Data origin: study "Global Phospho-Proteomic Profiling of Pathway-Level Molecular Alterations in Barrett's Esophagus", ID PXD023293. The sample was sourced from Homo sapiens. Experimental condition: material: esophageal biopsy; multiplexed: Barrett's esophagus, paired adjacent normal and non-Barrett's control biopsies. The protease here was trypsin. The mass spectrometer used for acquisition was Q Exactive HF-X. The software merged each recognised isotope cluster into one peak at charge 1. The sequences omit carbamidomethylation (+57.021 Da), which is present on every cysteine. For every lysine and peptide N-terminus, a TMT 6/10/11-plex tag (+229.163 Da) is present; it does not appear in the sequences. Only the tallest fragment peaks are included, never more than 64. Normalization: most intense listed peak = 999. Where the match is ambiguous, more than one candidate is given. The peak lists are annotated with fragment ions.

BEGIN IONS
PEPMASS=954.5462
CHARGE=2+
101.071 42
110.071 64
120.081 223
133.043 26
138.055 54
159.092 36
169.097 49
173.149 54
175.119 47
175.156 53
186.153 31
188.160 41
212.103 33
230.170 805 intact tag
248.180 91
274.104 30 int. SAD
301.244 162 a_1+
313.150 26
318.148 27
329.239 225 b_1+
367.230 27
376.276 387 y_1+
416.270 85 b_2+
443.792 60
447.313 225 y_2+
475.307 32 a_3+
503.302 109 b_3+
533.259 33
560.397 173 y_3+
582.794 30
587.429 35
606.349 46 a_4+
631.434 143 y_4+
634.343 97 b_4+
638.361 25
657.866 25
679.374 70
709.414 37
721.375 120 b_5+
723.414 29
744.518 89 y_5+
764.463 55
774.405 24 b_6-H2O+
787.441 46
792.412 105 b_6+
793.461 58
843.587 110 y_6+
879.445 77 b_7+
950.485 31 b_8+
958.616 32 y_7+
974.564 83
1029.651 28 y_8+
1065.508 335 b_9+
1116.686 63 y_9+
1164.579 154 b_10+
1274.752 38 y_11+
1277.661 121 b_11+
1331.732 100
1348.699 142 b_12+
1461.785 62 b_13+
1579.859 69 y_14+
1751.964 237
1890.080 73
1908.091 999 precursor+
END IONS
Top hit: VSSMSASADVLALAK [99%]
Modified residues: only the fixed ones; Formula: C77[13C]8H148N18[15N]2O26S; Precursor mass error: -1.3 ppm; Observed mass: 1907.078 Da